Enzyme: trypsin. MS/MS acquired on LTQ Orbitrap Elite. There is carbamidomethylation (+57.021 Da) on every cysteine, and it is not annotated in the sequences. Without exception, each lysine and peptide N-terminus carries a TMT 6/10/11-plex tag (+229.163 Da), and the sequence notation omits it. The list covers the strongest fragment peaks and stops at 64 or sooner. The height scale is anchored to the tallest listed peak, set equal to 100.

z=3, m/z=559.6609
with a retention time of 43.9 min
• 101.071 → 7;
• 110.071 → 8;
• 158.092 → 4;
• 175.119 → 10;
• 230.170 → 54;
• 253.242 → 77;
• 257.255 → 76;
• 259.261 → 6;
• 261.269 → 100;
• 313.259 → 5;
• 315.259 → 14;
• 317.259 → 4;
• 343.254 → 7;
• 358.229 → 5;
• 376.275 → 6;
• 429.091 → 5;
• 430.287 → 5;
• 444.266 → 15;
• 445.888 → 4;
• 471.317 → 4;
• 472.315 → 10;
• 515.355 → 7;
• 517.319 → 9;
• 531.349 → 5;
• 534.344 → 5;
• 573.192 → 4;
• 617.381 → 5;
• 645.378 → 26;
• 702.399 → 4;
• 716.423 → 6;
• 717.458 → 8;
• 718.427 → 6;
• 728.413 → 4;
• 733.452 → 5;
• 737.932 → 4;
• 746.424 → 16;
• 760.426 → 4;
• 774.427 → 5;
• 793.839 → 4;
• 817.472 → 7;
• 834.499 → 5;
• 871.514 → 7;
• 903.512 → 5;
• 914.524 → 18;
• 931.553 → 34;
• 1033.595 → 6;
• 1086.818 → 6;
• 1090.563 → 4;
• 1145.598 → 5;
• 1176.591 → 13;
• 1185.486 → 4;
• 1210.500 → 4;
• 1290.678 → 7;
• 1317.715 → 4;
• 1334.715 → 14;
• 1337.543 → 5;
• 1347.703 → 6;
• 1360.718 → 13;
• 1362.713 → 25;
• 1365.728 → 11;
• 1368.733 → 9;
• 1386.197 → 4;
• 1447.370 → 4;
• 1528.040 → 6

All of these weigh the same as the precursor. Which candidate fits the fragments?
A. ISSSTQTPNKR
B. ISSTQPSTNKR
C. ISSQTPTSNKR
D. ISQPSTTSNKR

C
Ion types: b and y; matched: 6 for A, 9 for B, 11 for C and 7 for D.

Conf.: secure
Peaks accounted for:
101.071  imm. Q
158.092  y1-NH3
175.119  y1
230.170  intact tag
315.259  a1
343.254  b1
430.287  b2
515.355  y2-NH3
517.319  b3
617.381  a4
645.378  b4
716.423  y4-NH3
718.427  a5
728.413  b5-H2O
733.452  y4
746.424  b5
817.472  y5-NH3
834.499  y5
914.524  y6-NH3
931.553  y6
1145.598  b9
1334.715  y10